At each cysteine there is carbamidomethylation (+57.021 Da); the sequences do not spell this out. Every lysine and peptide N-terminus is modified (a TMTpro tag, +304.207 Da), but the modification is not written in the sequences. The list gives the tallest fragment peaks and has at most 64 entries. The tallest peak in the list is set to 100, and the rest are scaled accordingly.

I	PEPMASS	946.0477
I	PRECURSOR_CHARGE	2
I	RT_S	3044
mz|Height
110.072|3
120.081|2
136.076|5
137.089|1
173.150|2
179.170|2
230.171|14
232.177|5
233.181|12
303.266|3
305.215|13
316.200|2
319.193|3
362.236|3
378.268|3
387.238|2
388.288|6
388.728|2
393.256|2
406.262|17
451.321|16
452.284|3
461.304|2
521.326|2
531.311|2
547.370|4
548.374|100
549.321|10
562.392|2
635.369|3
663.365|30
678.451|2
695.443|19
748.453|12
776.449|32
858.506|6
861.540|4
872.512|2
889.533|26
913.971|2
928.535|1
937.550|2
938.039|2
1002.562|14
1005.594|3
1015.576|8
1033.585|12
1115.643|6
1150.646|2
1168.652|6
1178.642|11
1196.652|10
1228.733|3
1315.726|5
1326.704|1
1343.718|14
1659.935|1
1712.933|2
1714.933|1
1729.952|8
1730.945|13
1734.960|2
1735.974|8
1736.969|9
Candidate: TE[+14.0157]NLLGSYFPK [0.90]
PTMs: methylation on E2
Elemental formula: C76[13C]14H141N15[15N]4O24
Error: +3.2 ppm
Matched intensity: 76%
Bond coverage: 9 of 10
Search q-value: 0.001
Organism: Homo sapiens
Measured neutral mass: 1890.081 Da
Order taken from the database: G6-S7
Labelled peaks:
ion	m/z
immonium F	120.081
immonium Y	136.076
whole tag	305.215
a1	378.268
b1	406.262
y1	451.321
a2	521.326
b2-H2O	531.311
y2	548.374
b2	549.321
a3	635.369
b3	663.365
y3	695.443
a4	748.453
b4	776.449
y4	858.506
a5	861.540
b5-NH3	872.512
b5	889.533
y6	1002.562
a7	1005.594
b7-H2O	1015.576
b7	1033.585
y7	1115.643
a8	1168.652
b8-H2O	1178.642
b8	1196.652
y8	1228.733
a9	1315.726
b9-NH3	1326.704
b9	1343.718

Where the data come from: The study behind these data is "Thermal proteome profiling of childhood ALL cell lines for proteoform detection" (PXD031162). The sample was sourced from Homo sapiens. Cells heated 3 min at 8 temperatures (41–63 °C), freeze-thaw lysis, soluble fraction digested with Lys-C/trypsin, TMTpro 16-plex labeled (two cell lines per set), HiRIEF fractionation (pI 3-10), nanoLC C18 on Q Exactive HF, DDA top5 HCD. Proteins were proteolysed with trypsin. The mass spectrometer used was Q Exactive HF, with HCD as the fragmentation method.